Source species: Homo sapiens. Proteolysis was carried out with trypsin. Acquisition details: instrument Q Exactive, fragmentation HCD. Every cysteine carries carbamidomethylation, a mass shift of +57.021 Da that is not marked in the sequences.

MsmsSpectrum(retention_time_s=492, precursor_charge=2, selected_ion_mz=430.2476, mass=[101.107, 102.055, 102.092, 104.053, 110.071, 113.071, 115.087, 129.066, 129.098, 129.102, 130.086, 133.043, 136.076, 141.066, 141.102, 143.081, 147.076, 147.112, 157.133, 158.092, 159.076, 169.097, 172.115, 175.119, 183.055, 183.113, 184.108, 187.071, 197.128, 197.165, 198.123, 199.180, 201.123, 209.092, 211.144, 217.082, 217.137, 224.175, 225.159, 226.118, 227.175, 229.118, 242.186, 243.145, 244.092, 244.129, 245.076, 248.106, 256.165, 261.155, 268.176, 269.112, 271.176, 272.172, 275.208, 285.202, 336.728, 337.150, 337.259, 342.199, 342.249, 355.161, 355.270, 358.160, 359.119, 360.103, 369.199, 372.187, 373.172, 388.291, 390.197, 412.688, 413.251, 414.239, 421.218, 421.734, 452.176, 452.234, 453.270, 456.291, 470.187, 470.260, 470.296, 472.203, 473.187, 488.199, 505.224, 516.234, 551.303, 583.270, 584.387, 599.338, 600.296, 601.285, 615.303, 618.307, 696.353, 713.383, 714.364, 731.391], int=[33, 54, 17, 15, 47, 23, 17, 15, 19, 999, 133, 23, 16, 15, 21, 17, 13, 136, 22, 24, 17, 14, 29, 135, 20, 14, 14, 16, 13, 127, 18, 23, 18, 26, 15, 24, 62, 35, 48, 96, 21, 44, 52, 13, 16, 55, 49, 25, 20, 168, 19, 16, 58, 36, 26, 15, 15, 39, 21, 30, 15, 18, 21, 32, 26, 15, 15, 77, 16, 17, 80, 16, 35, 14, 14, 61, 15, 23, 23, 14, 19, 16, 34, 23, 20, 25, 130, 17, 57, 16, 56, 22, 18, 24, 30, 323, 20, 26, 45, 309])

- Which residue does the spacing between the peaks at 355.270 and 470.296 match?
  The match is aspartate (D): gap 115.026, residue mass 115.027.

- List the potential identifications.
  {"KLLDENK": "99%"}

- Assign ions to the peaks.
  y1-H2O+ = 129.102; y5+ = 618.307; y6+ = 731.391; y2+ = 261.155; y1+ = 147.112; y1-NH3+ = 130.086; y4+ = 505.224; y3+ = 390.197; y3-H2O+ = 372.187; parent-NH3++ = 421.734; y2-NH3+ = 244.129; immonium E = 102.055; b2+ = 242.186; b2-NH3+ = 225.159; y6-NH3+ = 714.364; b2-H2O+ = 224.175; b4+ = 470.296; a1+ = 101.107; int(LDE) = 358.160; int(LLD) = 342.199; int(DEN) = 359.119; b6+ = 713.383; y4-NH3+ = 488.199; y5-NH3+ = 601.285; int(LDEN) = 472.203; b4-NH3+ = 453.270; b5+ = 599.338; b3+ = 355.270; b3-H2O+ = 337.259; b6-NH3+ = 696.353; y5-H2O+ = 600.296; y3-NH3+ = 373.172; y2-H2O+ = 243.145

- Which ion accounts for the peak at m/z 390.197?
  m/z 390.197 is identified as y3+, representing the last 3 residues (ENK), charge 1+.